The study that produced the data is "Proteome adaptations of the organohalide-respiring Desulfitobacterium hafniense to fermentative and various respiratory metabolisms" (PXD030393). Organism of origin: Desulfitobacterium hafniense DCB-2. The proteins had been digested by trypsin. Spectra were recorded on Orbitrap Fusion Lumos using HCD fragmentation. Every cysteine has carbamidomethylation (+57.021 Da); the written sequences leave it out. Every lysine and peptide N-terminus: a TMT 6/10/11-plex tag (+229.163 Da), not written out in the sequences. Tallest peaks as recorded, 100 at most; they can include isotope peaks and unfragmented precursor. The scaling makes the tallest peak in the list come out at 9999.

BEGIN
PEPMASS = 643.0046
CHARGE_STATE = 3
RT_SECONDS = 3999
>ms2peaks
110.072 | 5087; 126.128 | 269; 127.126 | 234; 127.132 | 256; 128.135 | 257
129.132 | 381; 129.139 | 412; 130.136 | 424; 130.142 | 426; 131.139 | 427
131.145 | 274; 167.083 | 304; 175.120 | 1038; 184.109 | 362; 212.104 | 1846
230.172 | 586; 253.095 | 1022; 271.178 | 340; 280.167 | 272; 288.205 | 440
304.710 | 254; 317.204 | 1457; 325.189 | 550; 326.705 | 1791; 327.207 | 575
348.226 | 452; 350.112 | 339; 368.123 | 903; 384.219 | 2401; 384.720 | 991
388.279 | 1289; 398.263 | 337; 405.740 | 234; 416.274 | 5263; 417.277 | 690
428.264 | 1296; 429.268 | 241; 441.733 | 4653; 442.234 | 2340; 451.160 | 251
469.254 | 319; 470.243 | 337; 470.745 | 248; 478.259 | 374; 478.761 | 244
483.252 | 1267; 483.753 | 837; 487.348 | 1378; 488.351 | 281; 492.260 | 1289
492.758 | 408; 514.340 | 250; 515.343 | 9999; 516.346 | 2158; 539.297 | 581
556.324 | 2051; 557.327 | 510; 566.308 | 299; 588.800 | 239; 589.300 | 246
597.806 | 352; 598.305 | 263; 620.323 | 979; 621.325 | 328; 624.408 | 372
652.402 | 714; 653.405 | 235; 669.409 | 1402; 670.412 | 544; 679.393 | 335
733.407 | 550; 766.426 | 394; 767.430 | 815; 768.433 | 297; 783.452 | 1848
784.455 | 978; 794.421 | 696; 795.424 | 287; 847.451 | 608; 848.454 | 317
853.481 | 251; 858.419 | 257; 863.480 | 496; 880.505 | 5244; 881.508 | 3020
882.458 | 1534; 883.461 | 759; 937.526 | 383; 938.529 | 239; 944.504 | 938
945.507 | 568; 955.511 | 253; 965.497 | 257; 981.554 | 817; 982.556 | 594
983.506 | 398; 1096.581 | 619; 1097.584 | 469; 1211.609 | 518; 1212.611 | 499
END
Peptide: SVVHDDTPNIQGM(ox)IR, 99%
Molecular formula: C78[13C]4H136N23[15N]O27S; Calculated mass: 1925.9832 Da; Intensity explained: 91%; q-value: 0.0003; Protein match: Large ribosomal subunit protein uL30 (rpmD, B8G1Y4); Protein positions: 33-47; Taxon: Desulfitobacterium hafniense; Measured neutral mass: 1925.992 Da
Explained peaks: 175.12 y1+, 288.21 y2+, 492.26 y4+, 620.32 y5+, 733.41 y6+, 847.45 y7+, 944.50 y8+, 317.20 b1+, 416.27 b2+, 515.34 b3+, 652.40 b4+, 326.71 b4++, 767.43 b5+, 384.22 b5++, 882.46 b6+, 441.73 b6++, 983.51 b7+, 597.81 b9++, 271.18 y2-NH3+, 428.26 y4-CH4SO+, 556.32 y5-CH4SO+, 669.41 y6-CH4SO+, 783.45 y7-CH4SO+, 880.51 y8-CH4SO+, 981.55 y9-CH4SO+, 1096.58 y10-CH4SO+, 1211.61 y11-CH4SO+, 398.26 b2-H2O+, 965.50 b7-H2O+, 483.25 b7-H2O++, 588.80 b9-H2O++, 388.28 a2+, 487.35 a3+, 624.41 a4+, 955.51 a7+, 184.11 int PN-CO, 212.10 int PN, 253.10 int HD, 325.19 int PNI, 368.12 int HDD, 110.07 immonium H, 230.17 whole tag, 126.13 reporter ion, 127.13 reporter ion, 127.13 reporter ion, 128.14 reporter ion, 129.13 reporter ion, 129.14 reporter ion, 130.14 reporter ion, 130.14 reporter ion, 131.14 reporter ion, 131.15 reporter ion, 327.21 b4++ isotope, 384.72 b5++ isotope, 417.28 b2+ isotope, 429.27 y4-CH4SO+ isotope, 442.23 b6++ isotope, 483.75 b7-H2O++ isotope, 488.35 a3+ isotope, 516.35 b3+ isotope, 557.33 y5-CH4SO+ isotope, 589.30 b9-H2O++ isotope, 598.31 b9++ isotope, 621.33 y5+ isotope, 653.41 b4+ isotope, 670.41 y6-CH4SO+ isotope, 768.43 b5+ isotope, 784.46 y7-CH4SO+ isotope, 848.45 y7+ isotope, 881.51 y8-CH4SO+ isotope, 883.46 b6+ isotope, 945.51 y8+ isotope, 982.56 y9-CH4SO+ isotope, 1097.58 y10-CH4SO+ isotope, 1212.61 y11-CH4SO+ isotope